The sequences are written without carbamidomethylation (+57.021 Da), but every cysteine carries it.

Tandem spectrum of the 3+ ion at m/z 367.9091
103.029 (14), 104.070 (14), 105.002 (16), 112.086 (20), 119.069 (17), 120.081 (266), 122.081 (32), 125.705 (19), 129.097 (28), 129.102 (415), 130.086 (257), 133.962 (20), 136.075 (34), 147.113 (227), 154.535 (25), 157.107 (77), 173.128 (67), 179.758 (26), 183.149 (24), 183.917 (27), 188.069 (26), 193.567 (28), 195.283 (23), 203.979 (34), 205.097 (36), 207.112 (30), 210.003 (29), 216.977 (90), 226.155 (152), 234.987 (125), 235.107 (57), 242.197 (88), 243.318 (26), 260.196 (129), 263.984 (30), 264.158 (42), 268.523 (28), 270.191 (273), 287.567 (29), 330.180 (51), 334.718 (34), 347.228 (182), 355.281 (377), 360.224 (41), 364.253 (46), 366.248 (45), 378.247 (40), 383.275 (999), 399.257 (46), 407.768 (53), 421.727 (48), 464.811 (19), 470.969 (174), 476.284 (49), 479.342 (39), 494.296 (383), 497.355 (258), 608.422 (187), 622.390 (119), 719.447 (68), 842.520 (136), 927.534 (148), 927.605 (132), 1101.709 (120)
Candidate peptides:
1. RLLPKFSLK (secure, 99%)
Mods: none
Calculated monoisotopic mass: 1100.7070 Da
Matched intensity: 72%
Cleavages seen: 7 of 8
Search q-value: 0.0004
Precursor neutral mass: 1100.705 Da
Annotated peaks:
112.09,immonium R-NH3
120.08,immonium F
129.10,y1-H2O
130.09,y1-NH3
147.11,y1
207.11,FS-CO internal
226.16,PK internal
235.11,FS internal
242.20,a2
260.20,y2
270.19,b2
347.23,y3
355.28,a3
360.22,y6++
366.25,b3-NH3
378.25,b6++
383.28,b3
476.28,y4-H2O
494.30,y4
608.42,b5
622.39,y5
719.45,y6
842.52,b7
927.61,y8-H2O
1101.71,p

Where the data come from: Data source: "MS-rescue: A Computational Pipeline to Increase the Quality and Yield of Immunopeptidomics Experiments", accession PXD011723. The material is from Homo sapiens. Detergent lysis, W6/32 anti-HLA class I immunoprecipitation, acid elution, reversed-phase prefractionation pooled into two fractions (odd/even), nano-UPLC-MS/MS on Orbitrap Fusion Lumos, unspecific cleavage, label-free. Was there a digestion step? No, the peptides were measured without protease treatment. Acquisition instrument: Orbitrap Fusion Lumos.